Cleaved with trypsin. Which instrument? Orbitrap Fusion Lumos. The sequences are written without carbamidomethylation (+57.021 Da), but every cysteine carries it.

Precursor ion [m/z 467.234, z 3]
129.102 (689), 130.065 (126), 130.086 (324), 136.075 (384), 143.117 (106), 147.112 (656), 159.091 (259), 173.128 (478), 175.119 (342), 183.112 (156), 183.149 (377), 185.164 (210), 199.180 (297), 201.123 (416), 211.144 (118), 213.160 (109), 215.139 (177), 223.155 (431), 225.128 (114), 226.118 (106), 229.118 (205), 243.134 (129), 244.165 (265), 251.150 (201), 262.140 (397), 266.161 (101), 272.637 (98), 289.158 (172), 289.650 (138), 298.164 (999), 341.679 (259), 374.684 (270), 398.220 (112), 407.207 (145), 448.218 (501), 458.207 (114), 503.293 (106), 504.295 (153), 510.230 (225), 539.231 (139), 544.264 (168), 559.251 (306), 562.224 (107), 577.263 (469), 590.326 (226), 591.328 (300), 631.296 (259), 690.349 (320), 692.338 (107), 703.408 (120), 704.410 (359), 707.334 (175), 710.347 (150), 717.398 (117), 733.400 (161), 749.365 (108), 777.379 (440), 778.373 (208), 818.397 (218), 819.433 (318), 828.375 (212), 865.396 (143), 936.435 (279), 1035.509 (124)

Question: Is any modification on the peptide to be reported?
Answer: The answer is no.

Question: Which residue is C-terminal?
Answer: Residue: lysine (K).

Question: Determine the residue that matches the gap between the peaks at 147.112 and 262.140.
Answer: The spacing of 115.028 matches aspartate (D), whose residue mass is 115.027.

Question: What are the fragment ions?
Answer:
147.112 → y_1
262.140 → y_2
448.218 → y_3
577.263 → y_4
690.349 → y_5
777.379 → y_6
266.161 → b_2
510.230 → b_4
710.347 → b_6
129.102 → y_1-H2O
130.086 → y_1-NH3
559.251 → y_4-H2O
692.338 → b_6-H2O
159.091 → Imm-W

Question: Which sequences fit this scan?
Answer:
  HKDELSLEWDK (prob. 0.99)

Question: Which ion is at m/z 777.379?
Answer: m/z 777.379 = y_6; the last 6 residues (SLEWDK), charge 1+.

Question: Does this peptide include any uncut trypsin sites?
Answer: Cleavage did not occur after K2; the total is 1.

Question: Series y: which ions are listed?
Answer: y1, y2, y3, y4, y5 and y6.